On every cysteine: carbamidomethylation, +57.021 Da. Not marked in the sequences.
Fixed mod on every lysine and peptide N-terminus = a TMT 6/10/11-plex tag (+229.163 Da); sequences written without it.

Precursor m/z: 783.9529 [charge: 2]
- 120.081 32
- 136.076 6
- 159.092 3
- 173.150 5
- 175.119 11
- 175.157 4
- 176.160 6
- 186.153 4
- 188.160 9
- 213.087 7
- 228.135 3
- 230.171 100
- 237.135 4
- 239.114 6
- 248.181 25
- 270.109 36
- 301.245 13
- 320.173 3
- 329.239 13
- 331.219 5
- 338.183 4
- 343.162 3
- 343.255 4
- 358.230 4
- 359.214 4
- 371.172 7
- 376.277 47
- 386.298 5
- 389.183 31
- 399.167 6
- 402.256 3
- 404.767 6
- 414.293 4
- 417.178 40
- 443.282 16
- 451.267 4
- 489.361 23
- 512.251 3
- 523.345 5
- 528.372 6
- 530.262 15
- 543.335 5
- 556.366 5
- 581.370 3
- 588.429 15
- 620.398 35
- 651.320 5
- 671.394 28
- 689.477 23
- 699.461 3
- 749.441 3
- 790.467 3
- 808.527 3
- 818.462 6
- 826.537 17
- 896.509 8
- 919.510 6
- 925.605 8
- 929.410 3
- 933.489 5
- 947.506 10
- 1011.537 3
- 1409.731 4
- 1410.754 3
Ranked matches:
1. VNIDFEPFK 99%
Mods: only the fixed ones | Chemical formula: C69[13C]8H117N13[15N]2O19 | Calculated monoisotopic mass: 1565.8859 Da | Precursor error: +3.4 ppm | Share of listed intensity explained: 46% | Backbone bonds with an ion: 8 of 8 | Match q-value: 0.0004 | Neutral mass: 1565.891 Da | Stretches of unproven order: none
Peak annotations:
- 120.081 32 = immonium F
- 136.076 6 = unassigned
- 159.092 3 = unassigned
- 173.150 5 = unassigned
- 175.119 11 = unassigned
- 175.157 4 = unassigned
- 176.160 6 = unassigned
- 186.153 4 = unassigned
- 188.160 9 = unassigned
- 213.087 7 = unassigned
- 228.135 3 = unassigned
- 230.171 100 = cleaved tag
- 237.135 4 = unassigned
- 239.114 6 = unassigned
- 248.181 25 = unassigned
- 270.109 36 = unassigned
- 301.245 13 = a(1)
- 320.173 3 = unassigned
- 329.239 13 = b(1)
- 331.219 5 = unassigned
- 338.183 4 = unassigned
- 343.162 3 = int. NID
- 343.255 4 = unassigned
- 358.230 4 = unassigned
- 359.214 4 = unassigned
- 371.172 7 = unassigned
- 376.277 47 = y(1)
- 386.298 5 = unassigned
- 389.183 31 = unassigned
- 399.167 6 = unassigned
- 402.256 3 = unassigned
- 404.767 6 = unassigned
- 414.293 4 = unassigned
- 417.178 40 = unassigned
- 443.282 16 = b(2)
- 451.267 4 = unassigned
- 489.361 23 = unassigned
- 512.251 3 = unassigned
- 523.345 5 = y(2)
- 528.372 6 = a(3)
- 530.262 15 = unassigned
- 543.335 5 = unassigned
- 556.366 5 = b(3)
- 581.370 3 = unassigned
- 588.429 15 = unassigned
- 620.398 35 = y(3)
- 651.320 5 = unassigned
- 671.394 28 = b(4)
- 689.477 23 = unassigned
- 699.461 3 = unassigned
- 749.441 3 = y(4)
- 790.467 3 = a(5)
- 808.527 3 = unassigned
- 818.462 6 = b(5)
- 826.537 17 = unassigned
- 896.509 8 = y(5)
- 919.510 6 = a(6)
- 925.605 8 = unassigned
- 929.410 3 = unassigned
- 933.489 5 = unassigned
- 947.506 10 = b(6)
- 1011.537 3 = y(6)
- 1409.731 4 = unassigned
- 1410.754 3 = unassigned

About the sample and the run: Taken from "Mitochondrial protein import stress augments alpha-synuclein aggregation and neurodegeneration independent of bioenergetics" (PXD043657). Taxonomy: Mus musculus. Protein digestion was performed with trypsin. Spectra from Orbitrap Fusion Lumos.